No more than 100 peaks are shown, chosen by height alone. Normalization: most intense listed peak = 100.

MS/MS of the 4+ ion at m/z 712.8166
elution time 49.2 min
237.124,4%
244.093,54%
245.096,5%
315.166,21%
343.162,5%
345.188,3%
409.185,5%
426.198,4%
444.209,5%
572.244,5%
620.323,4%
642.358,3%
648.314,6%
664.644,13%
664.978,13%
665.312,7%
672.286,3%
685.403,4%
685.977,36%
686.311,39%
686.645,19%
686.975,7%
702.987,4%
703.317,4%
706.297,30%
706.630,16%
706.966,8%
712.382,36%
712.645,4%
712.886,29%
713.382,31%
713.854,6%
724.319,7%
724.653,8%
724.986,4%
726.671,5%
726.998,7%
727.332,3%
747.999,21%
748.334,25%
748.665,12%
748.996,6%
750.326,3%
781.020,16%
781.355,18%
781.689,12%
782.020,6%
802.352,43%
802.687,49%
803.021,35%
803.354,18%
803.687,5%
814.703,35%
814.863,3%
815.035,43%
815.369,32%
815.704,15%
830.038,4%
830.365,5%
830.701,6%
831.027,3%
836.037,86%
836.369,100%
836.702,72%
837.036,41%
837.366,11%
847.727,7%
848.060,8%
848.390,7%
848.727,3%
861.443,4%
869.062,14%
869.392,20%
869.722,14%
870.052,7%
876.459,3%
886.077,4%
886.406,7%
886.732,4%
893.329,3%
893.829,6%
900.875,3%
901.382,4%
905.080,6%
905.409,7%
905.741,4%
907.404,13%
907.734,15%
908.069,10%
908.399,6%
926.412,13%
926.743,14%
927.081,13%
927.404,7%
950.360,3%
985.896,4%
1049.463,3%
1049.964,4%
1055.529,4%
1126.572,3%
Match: AGDVTYADVRGDEGVAEFSNRDDM(+15.99)SR (firm, 99%)
Elemental formula: C115H178N36O47S | Monoisotopic mass: 2847.2366 Da | Mass error: +0.3 ppm | Explained intensity: 62% | Backbone bonds with an ion: 14 of 25 | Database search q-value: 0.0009 | Organism: Ectocarpus siliculosus | Order not fixed by the main ion series: V9-R10, G11-D12, G14-V15, A16-E17, F18-D23, M24-R26
Ions assigned:
  244.093 b3
  245.096 b3 13C
  315.166 a4
  343.162 b4
  345.188 y3-CH4SO
  409.185 y3
  426.198 b5-H2O
  444.209 b5
  572.244 y9^2
  672.286 y11^2
  685.977 y18^3
  686.311 y18^3 13C
  686.645 y18^3 13C2
  686.975 y18^3 13C3
  724.319 y19^3
  724.653 y19^3 13C
  724.986 y19^3 13C2
  747.999 y20^3
  748.334 y20^3 13C
  748.665 y20^3 13C2
  748.996 y20^3 13C3
  750.326 y13^2
  802.352 y21^3
  802.687 y21^3 13C
  803.021 y21^3 13C2
  803.354 y21^3 13C3
  814.863 y14^2
  836.037 y22^3
  836.369 y22^3 13C
  836.702 y22^3 13C2
  837.036 y22^3 13C3
  869.062 y23^3
  869.392 y23^3 13C
  869.722 y23^3 13C2
  870.052 y23^3 13C3
  900.875 y16^2
  901.382 y16^2 13C
  907.404 y24^3
  907.734 y24^3 13C
  908.069 y24^3 13C2
  908.399 y24^3 13C3
  926.412 y25^3
  926.743 y25^3 13C
  927.081 y25^3 13C2

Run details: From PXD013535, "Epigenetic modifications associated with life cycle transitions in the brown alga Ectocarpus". The sample was sourced from Ectocarpus siliculosus. Recorded for this sample: strain: Ec32; material: histones from isolated nuclei; extract: acid-extracted histones, SDS-PAGE gel band, protease digest. Protease for the digest: trypsin. The fragmentation method was HCD, and the measurements were made on Q Exactive HF-X.